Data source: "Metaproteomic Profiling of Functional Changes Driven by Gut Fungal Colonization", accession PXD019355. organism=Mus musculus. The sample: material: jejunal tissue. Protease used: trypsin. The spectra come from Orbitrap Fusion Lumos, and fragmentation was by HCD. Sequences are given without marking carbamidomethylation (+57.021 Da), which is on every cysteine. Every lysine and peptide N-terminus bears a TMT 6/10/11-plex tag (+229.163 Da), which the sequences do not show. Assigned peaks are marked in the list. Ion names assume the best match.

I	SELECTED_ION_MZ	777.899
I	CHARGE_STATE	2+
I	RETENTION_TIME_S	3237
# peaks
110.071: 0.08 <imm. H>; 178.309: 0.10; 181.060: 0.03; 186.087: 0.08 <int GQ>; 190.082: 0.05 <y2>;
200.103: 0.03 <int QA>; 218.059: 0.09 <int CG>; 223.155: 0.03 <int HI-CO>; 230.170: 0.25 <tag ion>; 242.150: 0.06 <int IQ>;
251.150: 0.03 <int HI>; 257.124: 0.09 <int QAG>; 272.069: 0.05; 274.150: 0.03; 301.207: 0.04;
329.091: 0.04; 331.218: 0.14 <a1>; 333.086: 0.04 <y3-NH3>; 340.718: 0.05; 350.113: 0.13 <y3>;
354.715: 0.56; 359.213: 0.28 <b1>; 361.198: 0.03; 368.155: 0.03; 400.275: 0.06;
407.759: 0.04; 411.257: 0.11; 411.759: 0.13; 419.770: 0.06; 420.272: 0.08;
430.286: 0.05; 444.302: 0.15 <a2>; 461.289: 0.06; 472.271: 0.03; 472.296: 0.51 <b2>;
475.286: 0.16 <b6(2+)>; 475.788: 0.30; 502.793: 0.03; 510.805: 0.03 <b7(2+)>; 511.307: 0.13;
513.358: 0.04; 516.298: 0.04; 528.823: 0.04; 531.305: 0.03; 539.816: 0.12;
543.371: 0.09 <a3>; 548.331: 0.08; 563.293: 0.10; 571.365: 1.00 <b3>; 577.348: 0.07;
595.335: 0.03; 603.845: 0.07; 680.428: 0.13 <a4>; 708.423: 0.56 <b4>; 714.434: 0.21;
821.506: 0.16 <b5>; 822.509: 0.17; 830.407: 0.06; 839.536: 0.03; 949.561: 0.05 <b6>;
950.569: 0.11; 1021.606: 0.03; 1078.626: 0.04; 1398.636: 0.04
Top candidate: EIVHIQAGQCGN
P(correct): 0.50
Other possibilities: EIVHLQAGQCGN - 0.50
Neutral mass: 1553.783 Da